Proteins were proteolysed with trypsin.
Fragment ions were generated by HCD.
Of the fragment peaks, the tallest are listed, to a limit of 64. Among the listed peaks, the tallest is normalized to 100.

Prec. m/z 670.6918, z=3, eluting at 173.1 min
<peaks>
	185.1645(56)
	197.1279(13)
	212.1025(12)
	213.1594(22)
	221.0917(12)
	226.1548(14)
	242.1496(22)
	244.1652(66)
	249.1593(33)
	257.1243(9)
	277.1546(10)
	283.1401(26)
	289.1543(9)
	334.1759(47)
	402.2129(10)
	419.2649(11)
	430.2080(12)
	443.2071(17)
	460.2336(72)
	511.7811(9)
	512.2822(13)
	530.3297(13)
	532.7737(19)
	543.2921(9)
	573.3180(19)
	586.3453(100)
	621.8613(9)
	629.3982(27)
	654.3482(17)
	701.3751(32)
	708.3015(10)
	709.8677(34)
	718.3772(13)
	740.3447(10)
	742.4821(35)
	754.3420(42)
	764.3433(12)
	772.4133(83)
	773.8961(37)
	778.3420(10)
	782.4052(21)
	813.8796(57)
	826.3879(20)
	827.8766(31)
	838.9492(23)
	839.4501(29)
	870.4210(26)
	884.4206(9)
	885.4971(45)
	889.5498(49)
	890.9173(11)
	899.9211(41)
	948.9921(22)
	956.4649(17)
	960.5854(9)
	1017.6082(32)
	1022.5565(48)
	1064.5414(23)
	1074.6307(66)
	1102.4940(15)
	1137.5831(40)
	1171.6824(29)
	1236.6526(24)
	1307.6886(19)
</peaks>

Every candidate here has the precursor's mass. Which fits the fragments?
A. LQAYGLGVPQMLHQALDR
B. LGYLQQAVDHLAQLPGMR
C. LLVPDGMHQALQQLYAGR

Pick B, LGYLQQAVDHLAQLPGMR.

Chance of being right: 99%
Labelled peaks: y4 at 460.23; y5 at 573.32; y6 at 701.38; y7 at 772.41; y8 at 885.50; y9 at 1022.56; y9++ at 511.78; y10 at 1137.58; y11 at 1236.65; y12 at 1307.69; y12++ at 654.35; y13++ at 718.38; y14++ at 782.41; y15++ at 838.95; y17++ at 948.99; b3 at 334.18; y4-NH3 at 443.21; y13-NH3++ at 709.87; y14-NH3++ at 773.90; y15++ iso1 at 839.45
Apparently also in the isolation window: VAPGGAFLVEILR (2+), giving y4 at 530.33; y5 at 629.40; y6 at 742.48; y7 at 889.55; y8 at 960.59; y9 at 1017.61; y10 at 1074.63; y11 at 1171.68